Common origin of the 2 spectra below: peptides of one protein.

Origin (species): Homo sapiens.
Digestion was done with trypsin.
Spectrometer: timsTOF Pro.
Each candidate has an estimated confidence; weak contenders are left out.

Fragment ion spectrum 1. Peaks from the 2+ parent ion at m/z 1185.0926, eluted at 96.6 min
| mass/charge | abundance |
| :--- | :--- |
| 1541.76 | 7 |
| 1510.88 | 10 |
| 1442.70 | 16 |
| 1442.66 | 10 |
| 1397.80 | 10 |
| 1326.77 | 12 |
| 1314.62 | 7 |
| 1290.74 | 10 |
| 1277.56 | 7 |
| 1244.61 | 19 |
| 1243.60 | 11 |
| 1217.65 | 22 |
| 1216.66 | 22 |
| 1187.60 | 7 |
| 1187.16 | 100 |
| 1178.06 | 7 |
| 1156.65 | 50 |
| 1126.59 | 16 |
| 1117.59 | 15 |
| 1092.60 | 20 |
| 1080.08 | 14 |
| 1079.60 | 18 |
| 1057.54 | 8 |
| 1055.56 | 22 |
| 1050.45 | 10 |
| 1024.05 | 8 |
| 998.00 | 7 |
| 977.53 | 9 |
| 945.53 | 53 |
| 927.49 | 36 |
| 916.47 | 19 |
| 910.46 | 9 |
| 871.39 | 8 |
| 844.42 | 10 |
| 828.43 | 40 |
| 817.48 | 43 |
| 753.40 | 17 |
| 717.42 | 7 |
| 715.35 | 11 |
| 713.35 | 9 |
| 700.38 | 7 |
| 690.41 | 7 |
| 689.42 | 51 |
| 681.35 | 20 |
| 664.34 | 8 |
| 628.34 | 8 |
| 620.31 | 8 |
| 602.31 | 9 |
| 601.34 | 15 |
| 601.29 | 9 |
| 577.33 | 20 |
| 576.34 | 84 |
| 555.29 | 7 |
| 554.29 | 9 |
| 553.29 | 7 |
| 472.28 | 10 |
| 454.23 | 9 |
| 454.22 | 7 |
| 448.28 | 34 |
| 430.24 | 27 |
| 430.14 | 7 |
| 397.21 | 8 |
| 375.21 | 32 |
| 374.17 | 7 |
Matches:
1) NLFPENLVQAC[+47.9847]FQQIQTVTK	90%
Fragment ions: 374.17 (internal-FPE), 375.21 (b3), 448.28 (y4), 553.29 (internal-PENLV), 576.34 (y5), 601.29 (b5), 681.35 (internal-PENLVQ), 689.42 (y6), 715.35 (b6), 817.48 (y7), 828.43 (b7), 910.46 (b8-NH3), 927.49 (b8), 945.53 (y8), 998.00 (y17++), 1055.56 (b9), 1092.60 (y9), 1126.59 (b10), 1243.60 (y10), 1277.56 (b11), 1314.62 (y11), 1442.70 (y12), 1541.76 (y13)

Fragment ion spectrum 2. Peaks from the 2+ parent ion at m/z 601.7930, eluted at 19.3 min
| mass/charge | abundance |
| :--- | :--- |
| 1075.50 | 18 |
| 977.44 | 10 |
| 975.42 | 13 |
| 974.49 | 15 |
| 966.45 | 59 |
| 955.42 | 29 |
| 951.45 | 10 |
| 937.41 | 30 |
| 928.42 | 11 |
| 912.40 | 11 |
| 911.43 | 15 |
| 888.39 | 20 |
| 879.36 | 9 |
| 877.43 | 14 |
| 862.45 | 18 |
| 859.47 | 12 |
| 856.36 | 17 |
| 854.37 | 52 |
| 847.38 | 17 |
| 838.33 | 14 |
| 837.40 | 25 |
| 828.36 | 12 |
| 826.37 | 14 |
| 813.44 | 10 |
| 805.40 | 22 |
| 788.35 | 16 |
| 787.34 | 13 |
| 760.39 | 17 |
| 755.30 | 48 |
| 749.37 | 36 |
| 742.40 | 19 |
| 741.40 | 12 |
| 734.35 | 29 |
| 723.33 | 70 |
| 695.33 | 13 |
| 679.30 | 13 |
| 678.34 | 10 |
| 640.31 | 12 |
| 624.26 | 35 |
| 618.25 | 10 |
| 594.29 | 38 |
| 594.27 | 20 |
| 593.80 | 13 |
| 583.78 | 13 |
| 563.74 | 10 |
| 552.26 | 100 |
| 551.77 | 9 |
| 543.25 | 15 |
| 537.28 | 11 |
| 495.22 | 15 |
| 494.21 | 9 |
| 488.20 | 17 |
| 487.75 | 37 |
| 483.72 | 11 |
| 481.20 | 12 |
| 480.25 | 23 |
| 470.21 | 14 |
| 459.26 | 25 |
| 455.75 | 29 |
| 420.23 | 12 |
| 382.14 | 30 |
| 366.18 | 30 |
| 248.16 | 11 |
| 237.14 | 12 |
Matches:
1) VHEDIEMTKT	99%
Fragment ions: 237.14 (b2), 248.16 (y2), 366.18 (b3), 382.14 (internal-HED), 480.25 (y4), 481.20 (b4), 483.72 (y8++), 495.22 (internal-HEDI), 543.25 (y9-H2O++), 552.26 (y9++), 594.29 (b5), 695.33 (a6), 723.33 (b6), 826.37 (a7), 837.40 (y7), 854.37 (b7), 937.41 (b8-H2O), 955.42 (b8), 966.45 (y8)

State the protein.
Excitatory amino acid transporter 2 (SLC1A2, P43004).

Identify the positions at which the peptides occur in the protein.
NLFPENLVQACFQQIQTVTK (174-193), VHEDIEMTKT (510-519).

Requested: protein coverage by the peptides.
Coverage 5% (30/574 residues).